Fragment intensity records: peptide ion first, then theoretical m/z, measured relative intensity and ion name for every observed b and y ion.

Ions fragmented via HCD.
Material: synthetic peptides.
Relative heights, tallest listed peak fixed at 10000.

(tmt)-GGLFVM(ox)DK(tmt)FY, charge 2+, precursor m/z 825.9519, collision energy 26
287.192 | 600 (b_1)
344.213 | 500 (b_2)
457.297 | 2200 (b_3)
604.366 | 1899 (b_4)
661.881 | 2900 (b_8++)
686.407 | 10000 (y_3)
703.434 | 4800 (b_5)
735.415 | 6401 (b_9++)
801.434 | 1200 (y_4)
850.469 | 600 (b_6)
948.470 | 1000 (y_5)
965.496 | 4900 (b_7)
1047.538 | 800 (y_6)
1364.712 | 400 (y_9)

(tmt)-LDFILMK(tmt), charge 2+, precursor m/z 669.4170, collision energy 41
343.254 | 2400 (b_1)
376.276 | 4199 (y_1)
458.281 | 10000 (b_2)
507.316 | 3999 (y_2)
605.350 | 5400 (b_3)
620.400 | 3999 (y_3)
718.434 | 4600 (b_4)
733.484 | 1300 (y_4)
831.518 | 3201 (b_5)
880.553 | 1801 (y_5)
962.558 | 800 (b_6)
995.580 | 1300 (y_6)

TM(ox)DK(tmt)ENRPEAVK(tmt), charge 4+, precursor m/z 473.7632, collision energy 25
238.176 | 200 (y_2++)
249.090 | 1200 (b_2)
361.191 | 1100 (b_4++)
364.117 | 300 (b_3)
376.276 | 4399 (y_1)
386.742 | 200 (y_5++)
425.713 | 300 (b_5++)
449.557 | 500 (b_9+++)
464.793 | 300 (y_6++)
473.236 | 500 (b_10+++)
510.312 | 1700 (y_9+++)
521.814 | 1500 (y_7++)
546.381 | 400 (y_3)
548.654 | 10000 (y_10+++)
586.335 | 2700 (y_8++)
597.666 | 1400 (y_11+++)
673.832 | 300 (b_9++)
709.351 | 1000 (b_10++)
772.477 | 300 (y_5)

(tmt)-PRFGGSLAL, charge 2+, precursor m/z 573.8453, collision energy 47
132.102 | 10000 (y_1)
203.139 | 4500 (y_2)
344.211 | 600 (b_4++)
372.721 | 2400 (b_5++)
416.237 | 7598 (b_6++)
472.779 | 2100 (b_7++)
483.324 | 1400 (b_2)
508.298 | 400 (b_8++)
517.298 | 1899 (y_6)
687.414 | 1300 (b_4)
744.435 | 2300 (b_5)
831.467 | 6802 (b_6)
944.552 | 1100 (b_7)

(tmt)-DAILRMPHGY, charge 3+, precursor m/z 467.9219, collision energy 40
182.081 | 2900 (y_1)
239.103 | 1300 (y_2)
345.197 | 1600 (b_1)
376.162 | 500 (y_3)
399.755 | 10000 (b_5++)
416.234 | 3401 (b_2)
465.276 | 2600 (b_6++)
473.214 | 200 (y_4)
513.802 | 3501 (b_7++)
529.318 | 2200 (b_3)
582.331 | 600 (b_8++)
610.842 | 100 (b_9++)
642.402 | 1000 (b_4)
873.440 | 300 (y_7)

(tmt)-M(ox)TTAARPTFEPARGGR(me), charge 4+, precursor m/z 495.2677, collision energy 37
189.135 | 400 (y_1)
230.143 | 100 (y_4++)
246.156 | 200 (y_2)
265.662 | 100 (y_5++)
303.178 | 1100 (y_3)
314.188 | 10000 (y_6++)
367.865 | 500 (y_10+++)
377.206 | 200 (b_1)
378.709 | 200 (y_7++)
439.242 | 400 (b_6++)
452.243 | 800 (y_8++)
467.257 | 1200 (y_13+++)
478.253 | 200 (b_2)
500.939 | 6299 (y_14+++)
502.767 | 1000 (y_9++)
534.622 | 1500 (y_15+++)
538.292 | 600 (b_8++)
551.294 | 6401 (y_10++)
579.301 | 300 (b_3)
611.826 | 400 (b_9++)
627.369 | 200 (y_6)
650.338 | 400 (b_4)
676.348 | 900 (b_10++)
721.375 | 200 (b_5)
801.429 | 100 (y_15++)

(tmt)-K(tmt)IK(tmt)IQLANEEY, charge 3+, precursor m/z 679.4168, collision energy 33
182.081 | 10000 (y_1)
294.218 | 882 (b_1++)
311.124 | 882 (y_2)
350.760 | 588 (b_2++)
440.166 | 294 (y_3)
529.389 | 3823 (b_3++)
554.209 | 294 (y_4)
585.931 | 3528 (b_4++)
587.428 | 882 (b_1)
649.960 | 10000 (b_5++)
700.512 | 294 (b_2)
706.502 | 7645 (b_6++)
742.021 | 8528 (b_7++)
799.042 | 9706 (b_8++)
863.563 | 9411 (b_9++)
928.085 | 5585 (b_10++)

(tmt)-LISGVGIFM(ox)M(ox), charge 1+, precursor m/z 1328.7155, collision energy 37
166.053 | 200 (y_1)
313.089 | 500 (y_2)
343.254 | 6401 (b_1)
456.338 | 5000 (b_2)
460.157 | 400 (y_3)
543.370 | 3101 (b_3)
600.392 | 6602 (b_4)
699.460 | 5098 (b_5)
756.482 | 10000 (b_6)
869.566 | 4299 (b_7)
1016.634 | 1801 (b_8)

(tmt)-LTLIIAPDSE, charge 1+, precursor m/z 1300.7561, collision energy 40
235.092 | 100 (y_2)
343.254 | 4199 (b_1)
444.302 | 10000 (b_2)
447.172 | 300 (y_4)
557.386 | 10000 (b_3)
670.470 | 4399 (b_4)
783.554 | 600 (b_5)

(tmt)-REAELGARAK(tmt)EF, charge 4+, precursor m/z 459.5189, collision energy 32
166.086 | 1818 (y_1)
193.639 | 1212 (b_1++)
258.161 | 1212 (b_2++)
293.679 | 606 (b_3++)
358.200 | 2727 (b_4++)
371.551 | 1212 (b_8+++)
386.271 | 303 (b_1)
414.742 | 606 (b_5++)
440.266 | 606 (y_5++)
443.253 | 2727 (b_6++)
475.785 | 606 (y_6++)
478.772 | 1818 (b_7++)
504.295 | 8789 (y_7++)
560.837 | 10000 (y_8++)
592.341 | 606 (b_9++)
625.359 | 3635 (y_9++)
652.387 | 1515 (y_3)
660.877 | 3333 (y_10++)
715.394 | 606 (b_4)
723.424 | 1515 (y_4)
725.399 | 1212 (y_11++)

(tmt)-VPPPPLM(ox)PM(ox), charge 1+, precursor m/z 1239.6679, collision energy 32
263.106 | 857 (y_2)
329.239 | 3713 (b_1)
426.291 | 2571 (b_2)
523.344 | 571 (b_3)
620.278 | 286 (y_5)
717.331 | 3999 (y_6)
814.384 | 2856 (y_7)
830.534 | 571 (b_6)
911.437 | 10000 (y_8)
977.569 | 571 (b_7)

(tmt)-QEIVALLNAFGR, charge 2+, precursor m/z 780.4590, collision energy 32
175.119 | 2900 (y_1)
232.140 | 900 (y_2)
358.229 | 7700 (b_1)
379.209 | 800 (y_3)
450.246 | 1100 (y_4)
487.271 | 10000 (b_2)
564.289 | 1400 (y_5)
600.355 | 6699 (b_3)
677.373 | 2100 (y_6)
699.424 | 5400 (b_4)
770.461 | 6001 (b_5)
790.457 | 1700 (y_7)
861.494 | 5098 (y_8)
883.545 | 5801 (b_6)
960.562 | 5400 (y_9)
996.629 | 2600 (b_7)
1073.647 | 4299 (y_10)
1110.672 | 1400 (b_8)
1181.709 | 1400 (b_9)
1202.689 | 4800 (y_11)
1328.778 | 400 (b_10)
1385.799 | 1000 (b_11)

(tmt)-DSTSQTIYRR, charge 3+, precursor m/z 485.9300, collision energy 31
166.114 | 400 (y_2++)
175.119 | 8799 (y_1)
247.645 | 900 (y_3++)
304.187 | 600 (y_4++)
331.220 | 500 (y_2)
345.197 | 2000 (b_1)
354.711 | 1300 (y_5++)
418.741 | 1000 (y_6++)
432.229 | 2100 (b_2)
462.257 | 1100 (y_7++)
494.283 | 3601 (y_3)
512.780 | 400 (y_8++)
533.277 | 7002 (b_3)
556.296 | 10000 (y_9++)
607.367 | 1200 (y_4)
620.309 | 7100 (b_4)
641.335 | 7300 (b_9++)
708.415 | 2000 (y_5)
748.367 | 5000 (b_5)
849.415 | 4099 (b_6)
962.499 | 1000 (b_7)

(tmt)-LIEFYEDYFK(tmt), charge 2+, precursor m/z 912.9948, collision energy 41
343.254 | 10000 (b_1)
376.276 | 3899 (y_1)
456.338 | 4099 (b_2)
523.344 | 2400 (y_2)
585.381 | 6499 (b_3)
686.407 | 3401 (y_3)
732.449 | 2500 (b_4)
801.434 | 1000 (y_4)
895.513 | 900 (b_5)
930.477 | 600 (y_5)
1024.555 | 600 (b_6)
1093.540 | 500 (y_6)
1139.582 | 1899 (b_7)
1240.609 | 300 (y_7)
1302.646 | 200 (b_8)
1369.651 | 300 (y_8)
1482.735 | 200 (y_9)